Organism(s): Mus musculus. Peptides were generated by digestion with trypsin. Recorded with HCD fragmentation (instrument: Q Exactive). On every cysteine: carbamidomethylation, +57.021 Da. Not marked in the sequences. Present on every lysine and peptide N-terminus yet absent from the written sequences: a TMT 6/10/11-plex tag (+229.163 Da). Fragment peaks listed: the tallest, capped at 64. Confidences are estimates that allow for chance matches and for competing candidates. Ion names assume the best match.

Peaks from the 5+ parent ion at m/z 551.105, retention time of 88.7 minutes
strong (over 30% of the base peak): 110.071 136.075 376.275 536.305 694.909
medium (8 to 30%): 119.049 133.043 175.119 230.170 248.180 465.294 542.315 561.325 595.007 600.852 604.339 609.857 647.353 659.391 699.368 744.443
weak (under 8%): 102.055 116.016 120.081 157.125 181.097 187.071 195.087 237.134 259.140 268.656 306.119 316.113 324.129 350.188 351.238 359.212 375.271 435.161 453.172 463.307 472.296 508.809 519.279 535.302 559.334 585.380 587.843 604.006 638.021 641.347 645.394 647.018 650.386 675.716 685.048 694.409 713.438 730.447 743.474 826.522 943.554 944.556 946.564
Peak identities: 376.275 y1, 536.305 y2, 268.656 y2^2, 699.368 y3, 350.188 y3^2, 351.238 b2^2, 465.294 b4^2, 508.809 b5^2, 559.334 b6^2, 609.857 b7^2, 659.391 b8^2, 694.909 b9^2, 744.443 b10^2, 542.315 b11^3, 561.325 b12^3, 604.339 b13^3, 647.353 b14^3, 685.048 b15^3, 519.279 y2-17, 600.852 b7-18^2, 650.386 b8-18^2, 187.071 internal GE, 195.087 internal HG, 237.134 internal VH, 306.119 internal HGE-18, 316.113 internal GEE, 324.129 internal HGE, 453.172 internal HGEE, 102.055 imm. E, 110.071 imm. H, 133.043 imm. C(cam), 136.075 imm. Y, 230.170 whole tag
What it could be:
* KNLDSTTVAVHGEEIYCK (confident, 99%)
Mods: only the fixed ones; Chemical formula: C112[13C]12H202N27[15N]3O37S; Share of listed intensity explained: 82%; Cleavages seen: 15 of 17; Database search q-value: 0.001; Protein's organism: Mus musculus; Observed mass: 2750.489 Da
Probably co-isolated: ELIQLTR [z=2] - 175.119 y1, 472.296 b2, 585.380 b3, 713.438 b4, 743.474 y6, 826.522 b5